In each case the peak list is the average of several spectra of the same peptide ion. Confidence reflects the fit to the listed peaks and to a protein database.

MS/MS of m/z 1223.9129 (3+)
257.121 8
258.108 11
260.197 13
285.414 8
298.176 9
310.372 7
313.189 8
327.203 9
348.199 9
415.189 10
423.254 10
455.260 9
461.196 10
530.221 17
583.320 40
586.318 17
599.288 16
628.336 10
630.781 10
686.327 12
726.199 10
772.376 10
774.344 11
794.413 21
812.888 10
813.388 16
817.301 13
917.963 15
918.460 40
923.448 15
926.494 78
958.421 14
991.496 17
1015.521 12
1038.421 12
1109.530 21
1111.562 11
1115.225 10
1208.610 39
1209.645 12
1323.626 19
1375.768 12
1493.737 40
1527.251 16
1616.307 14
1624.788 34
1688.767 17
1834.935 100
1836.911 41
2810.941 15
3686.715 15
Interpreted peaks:
ion	m/z
y2 +LK	260.20
y3 +Y	423.25
y4 +Y	586.32
y6 +HA	794.41
y7 +E	923.45
y8 +W	1109.53
y9 +V	1208.61
y10 +D	1323.63
y12 +GL	1493.74
y13 +M	1624.79
y13²⁺	812.89
y15 +PI	1834.94
y15²⁺	917.96
y16²⁺ +F	991.50
b18	1688.77
internal GEA	258.11
internal SPL	298.18
internal DVWE	530.22
internal PLMGEA	599.29
y13²⁺+i	813.39
Likeliest peptide: TAN[+0.9840]QDSPLMGEAISGASGFPIMGLDVWEHAYYLK - 0.90
Chemical formula: C165H245N39O52S2 | Backbone bonds with an ion: 12 of 33 | Species: Escherichia coli | Residues the ladder does not order: T1-G18, P20-I21, G23-L24, H29-A30, L33-K34

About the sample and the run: organism=Escherichia coli. Method used for fragmentation: HCD.